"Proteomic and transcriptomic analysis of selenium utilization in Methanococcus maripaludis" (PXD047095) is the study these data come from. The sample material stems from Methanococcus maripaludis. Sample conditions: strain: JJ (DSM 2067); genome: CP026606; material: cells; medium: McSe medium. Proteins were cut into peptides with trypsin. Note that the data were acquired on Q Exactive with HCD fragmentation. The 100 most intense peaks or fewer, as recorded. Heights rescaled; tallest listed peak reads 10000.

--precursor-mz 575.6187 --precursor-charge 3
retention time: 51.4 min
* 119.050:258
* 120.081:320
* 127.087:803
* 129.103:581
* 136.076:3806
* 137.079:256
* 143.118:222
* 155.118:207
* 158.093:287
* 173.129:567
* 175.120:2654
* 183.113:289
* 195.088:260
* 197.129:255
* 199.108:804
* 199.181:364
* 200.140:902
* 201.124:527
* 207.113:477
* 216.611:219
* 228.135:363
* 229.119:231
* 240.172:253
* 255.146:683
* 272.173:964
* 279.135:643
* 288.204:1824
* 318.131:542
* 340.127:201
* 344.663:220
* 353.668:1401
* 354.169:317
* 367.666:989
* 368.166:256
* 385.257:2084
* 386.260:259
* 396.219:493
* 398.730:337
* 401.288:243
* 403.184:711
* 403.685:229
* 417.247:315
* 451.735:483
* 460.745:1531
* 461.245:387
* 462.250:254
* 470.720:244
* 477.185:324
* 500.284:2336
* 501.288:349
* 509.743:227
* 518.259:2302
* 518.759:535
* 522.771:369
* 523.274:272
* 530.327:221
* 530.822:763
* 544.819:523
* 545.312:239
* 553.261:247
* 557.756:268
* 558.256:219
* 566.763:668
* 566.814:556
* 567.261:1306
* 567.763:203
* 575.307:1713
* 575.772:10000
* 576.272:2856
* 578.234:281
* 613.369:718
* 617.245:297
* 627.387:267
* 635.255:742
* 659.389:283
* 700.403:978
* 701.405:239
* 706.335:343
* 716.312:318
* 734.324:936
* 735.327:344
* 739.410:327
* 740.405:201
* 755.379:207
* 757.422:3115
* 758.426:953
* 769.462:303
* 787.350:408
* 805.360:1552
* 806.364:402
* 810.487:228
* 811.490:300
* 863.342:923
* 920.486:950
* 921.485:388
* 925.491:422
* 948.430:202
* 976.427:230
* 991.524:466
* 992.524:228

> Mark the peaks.
y1 175.120, y2 272.173, y3 385.257, y4 500.284, y5 613.369, y6 700.403, y7 757.422, y8 920.486, y8 2+ 460.745, y9 991.524, b3 340.127, b4 477.185, b5 578.234, b6 635.255, b6 2+ 318.131, b7 734.324, b7 2+ 367.666, b8 805.360, b8 2+ 403.184, y1-NH3 158.093, y2-NH3 255.146, y7-H2O 739.410, b6-H2O 617.245, b7-H2O 716.312, b8-H2O 787.350, int(SI-CO) 173.129, int(SI-H2O) 183.113, int(SI) 201.124, int(GVA) 228.135, int(ID) 229.119, imm Y 136.076, imm Y iso1 137.079, b7 2+ iso1 368.166, y3 iso1 386.260, b8 2+ iso1 403.685, y8 2+ iso1 461.245, y4 iso1 501.288, y6 iso1 701.405, b7 iso1 735.327, y7 iso1 758.426, b8 iso1 806.364, y8 iso1 921.485, y9 iso1 992.524

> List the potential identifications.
{"DSHHTGVAYGSIDIPR": "99%"}

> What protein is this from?
HD domain-containing protein (HNP88_000150, A0A7J9S6A1), residues 154 to 169 (shared; other genes: 9).

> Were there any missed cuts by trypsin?
None present.

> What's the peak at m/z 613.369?
m/z 613.369 is due to y5, that is, the last 5 residues (IDIPR), charge 1+.

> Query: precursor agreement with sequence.
A theoretical m/z of 575.6165 puts the error at +3.7 ppm.